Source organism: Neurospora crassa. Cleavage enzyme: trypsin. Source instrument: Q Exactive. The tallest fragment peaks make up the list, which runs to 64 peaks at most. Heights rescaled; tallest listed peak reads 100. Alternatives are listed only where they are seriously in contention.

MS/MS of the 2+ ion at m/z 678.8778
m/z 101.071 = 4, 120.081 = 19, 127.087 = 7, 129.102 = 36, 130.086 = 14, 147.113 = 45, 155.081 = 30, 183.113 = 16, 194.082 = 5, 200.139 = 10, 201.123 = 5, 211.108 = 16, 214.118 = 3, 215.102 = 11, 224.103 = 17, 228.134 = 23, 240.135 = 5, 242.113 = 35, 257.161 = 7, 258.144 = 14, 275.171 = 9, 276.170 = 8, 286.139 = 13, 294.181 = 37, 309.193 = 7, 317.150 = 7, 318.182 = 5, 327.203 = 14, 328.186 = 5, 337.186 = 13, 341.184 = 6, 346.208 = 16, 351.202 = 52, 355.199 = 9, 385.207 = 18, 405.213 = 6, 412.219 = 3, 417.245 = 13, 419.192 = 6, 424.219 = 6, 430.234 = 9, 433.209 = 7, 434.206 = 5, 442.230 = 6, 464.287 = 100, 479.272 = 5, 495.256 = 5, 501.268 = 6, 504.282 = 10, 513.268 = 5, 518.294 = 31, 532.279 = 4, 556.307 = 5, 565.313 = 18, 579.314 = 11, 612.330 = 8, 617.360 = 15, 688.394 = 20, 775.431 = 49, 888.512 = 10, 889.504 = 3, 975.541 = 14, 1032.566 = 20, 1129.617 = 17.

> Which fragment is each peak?
101.07 → immonium Q
129.10 → y1-H2O
130.09 → y1-NH3
147.11 → y1
200.14 → a2
211.11 → b2-NH3
224.10 → int PGS-H2O
228.13 → b2
242.11 → int PGS
257.16 → y2-H2O
258.14 → y2-NH3
275.17 → y2
346.21 → y3
355.20 → int PGSL
417.25 → y4
442.23 → int PGSLS
479.27 → y10-H2O(2+)
501.27 → y5-NH3
513.27 → int PGSLSA
518.29 → y5
556.31 → y12-H2O(2+)
565.31 → y12(2+)
617.36 → y6
688.39 → y7
775.43 → y8
888.51 → y9
975.54 → y10
1032.57 → y11
1129.62 → y12

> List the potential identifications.
#1 LNPGSLSAVTAAQK - 0.99

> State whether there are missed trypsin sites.
No missed cleavages.

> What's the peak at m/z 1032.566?
m/z: 1032.566 | Ion: y11 | Description: the last 11 residues (GSLSAVTAAQK), charge 1+

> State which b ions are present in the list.
b2.